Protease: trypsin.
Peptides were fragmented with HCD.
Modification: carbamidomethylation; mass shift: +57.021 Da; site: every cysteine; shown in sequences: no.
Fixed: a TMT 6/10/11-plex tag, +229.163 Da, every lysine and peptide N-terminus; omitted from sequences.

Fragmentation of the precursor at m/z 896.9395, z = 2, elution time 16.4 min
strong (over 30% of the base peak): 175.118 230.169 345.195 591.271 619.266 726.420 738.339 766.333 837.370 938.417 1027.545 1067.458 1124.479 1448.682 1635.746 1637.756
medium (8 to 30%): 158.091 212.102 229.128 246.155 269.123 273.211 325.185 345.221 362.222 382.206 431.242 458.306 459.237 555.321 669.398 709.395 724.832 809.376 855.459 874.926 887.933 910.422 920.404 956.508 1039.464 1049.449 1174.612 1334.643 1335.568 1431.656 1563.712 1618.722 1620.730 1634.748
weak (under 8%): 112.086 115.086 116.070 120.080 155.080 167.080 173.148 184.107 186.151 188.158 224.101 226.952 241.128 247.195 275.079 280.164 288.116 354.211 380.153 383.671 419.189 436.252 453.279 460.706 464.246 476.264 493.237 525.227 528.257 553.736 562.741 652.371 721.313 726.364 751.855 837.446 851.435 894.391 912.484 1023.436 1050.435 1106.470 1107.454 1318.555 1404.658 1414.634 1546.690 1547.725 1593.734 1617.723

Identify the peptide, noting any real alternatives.
DNCFATEGPNLVAR, very high, 99%

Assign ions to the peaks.
y1 at 175.118; y2 at 246.155; y3 at 345.221; y4 at 458.306; y6 at 669.398; y7 at 726.420; y8 at 855.459; y9 at 956.508; y10 at 1027.545; y11 at 1174.612; y12 at 1334.643; b1 at 345.195; b2 at 459.237; b3 at 619.266; b4 at 766.333; b5 at 837.370; b6 at 938.417; b7 at 1067.458; b8 at 1124.479; b10 at 1335.568; b12 at 1547.725; y1-NH3 at 158.091; y2-NH3 at 229.128; y5-NH3 at 555.321; y6-NH3 at 652.371; y7-NH3 at 709.395; y8-H2O at 837.446; b6-H2O at 920.404; b7-H2O at 1049.449; b7-NH3 at 1050.435; b8-H2O at 1106.470; b8-NH3 at 1107.454; b10-NH3 at 1318.555; a2 at 431.242; a3 at 591.271; a4 at 738.339; a5 at 809.376; a6 at 910.422; a7 at 1039.464; prec-H2O^2+ at 887.933; internal-GP at 155.080; internal-PN-CO at 184.107; internal-PN at 212.102; internal-GPN at 269.123; internal-NC at 275.079; internal-TEG at 288.116; internal-PNL at 325.185; internal-GPNL at 382.206; Imm-R-NH3 at 112.086; Imm-F at 120.080; whole tag at 230.169

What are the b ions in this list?
b1, b2, b3, b4, b5, b6, b7, b8, b10 and b12.

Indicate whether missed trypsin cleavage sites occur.
No site was missed.

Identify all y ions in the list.
y1, y2, y3, y4, y6, y7, y8, y9, y10, y11 and y12.

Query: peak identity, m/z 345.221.
You are looking at y3 at m/z 345.221, which corresponds to the last 3 residues (VAR), charge 1+.